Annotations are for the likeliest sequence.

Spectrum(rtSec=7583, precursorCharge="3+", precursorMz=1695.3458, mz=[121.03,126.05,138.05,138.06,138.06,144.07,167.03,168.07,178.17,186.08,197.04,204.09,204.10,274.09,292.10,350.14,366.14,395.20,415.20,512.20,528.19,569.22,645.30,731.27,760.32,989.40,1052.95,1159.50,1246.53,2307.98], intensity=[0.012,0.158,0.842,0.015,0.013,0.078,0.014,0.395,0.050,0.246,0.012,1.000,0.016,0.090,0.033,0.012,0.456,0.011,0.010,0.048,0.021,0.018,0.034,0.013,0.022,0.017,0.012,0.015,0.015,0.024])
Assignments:
* 395.20 = y3 +GYR
* 645.30 = y5 +SY
* 760.32 = y6 +D
* 989.40 = y8 +ND
* 1159.50 = y10 +GL
* 1246.53 = y11 +S
* 415.20 = b3 +LDW
* 138.05 = HexNAc fragment
* 144.07 = HexNAc fragment
* 168.07 = HexNAc-2H2O
* 186.08 = HexNAc-H2O
* 204.09 = HexNAc
* 274.09 = NeuAc-H2O
* 292.10 = NeuAc
* 366.14 = HexHexNAc
* 512.20 = HexHexNAcFuc
* 528.19 = Hex2HexNAc
* 1052.95 = Y0 2+
* 2307.98 = Y1
Putative peptide: LDWLGNC(cam)SGLNDDSYGYR with an N-glycan of about 2977 Da, composition not settled, taking the precursor as the M+2 isotope peak (90%)

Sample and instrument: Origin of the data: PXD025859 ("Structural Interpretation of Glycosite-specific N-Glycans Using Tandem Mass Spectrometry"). Recorded for this sample: organism: Mus musculus; material: brain; treatment: untreated; extract: C18 desalting, MAX then HILIC glycopeptide enrichment. The protease here was trypsin. MS instrument: Orbitrap Fusion Lumos | fragmentation: HCD.